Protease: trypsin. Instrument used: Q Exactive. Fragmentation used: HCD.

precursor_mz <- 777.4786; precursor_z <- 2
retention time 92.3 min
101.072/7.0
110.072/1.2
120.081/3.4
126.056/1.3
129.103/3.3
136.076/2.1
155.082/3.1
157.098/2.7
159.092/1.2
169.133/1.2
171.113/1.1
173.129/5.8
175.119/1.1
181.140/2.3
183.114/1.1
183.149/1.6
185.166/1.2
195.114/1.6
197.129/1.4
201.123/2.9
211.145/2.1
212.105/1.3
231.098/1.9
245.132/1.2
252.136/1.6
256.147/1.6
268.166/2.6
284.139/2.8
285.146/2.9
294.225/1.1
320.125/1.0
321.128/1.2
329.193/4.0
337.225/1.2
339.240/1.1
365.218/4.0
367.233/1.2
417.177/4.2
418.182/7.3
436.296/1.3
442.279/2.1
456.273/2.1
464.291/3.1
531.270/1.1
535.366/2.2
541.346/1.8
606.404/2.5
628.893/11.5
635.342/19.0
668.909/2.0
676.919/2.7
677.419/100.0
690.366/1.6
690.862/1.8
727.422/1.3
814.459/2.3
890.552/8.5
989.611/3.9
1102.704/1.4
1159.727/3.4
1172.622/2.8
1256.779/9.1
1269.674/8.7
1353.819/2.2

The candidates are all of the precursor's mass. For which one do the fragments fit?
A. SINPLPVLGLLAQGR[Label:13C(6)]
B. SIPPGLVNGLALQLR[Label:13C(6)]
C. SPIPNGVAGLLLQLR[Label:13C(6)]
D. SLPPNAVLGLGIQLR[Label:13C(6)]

The peptide is SIPPGLVNGLALQLR[Label:13C(6)] (B).

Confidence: 99%
Matched peaks: 181.140 [y1], 294.225 [y2], 535.366 [y4], 606.404 [y5], 890.552 [y8], 1102.704 [y10], 1159.727 [y11], 1256.779 [y12], 628.893 [y12²⁺], 677.419 [y13²⁺], 201.123 [b2], 668.909 [y13-NH3²⁺], 183.114 [b2-H2O], 173.129 [a2], 155.082 [internal PG], 171.113 [internal GL], 183.149 [internal IP-CO], 195.114 [internal PP], 211.145 [internal IP], 252.136 [internal PPG], 268.166 [internal PGL], 365.218 [internal IPPG], 367.233 [internal PGLV], 101.072 [imm Q]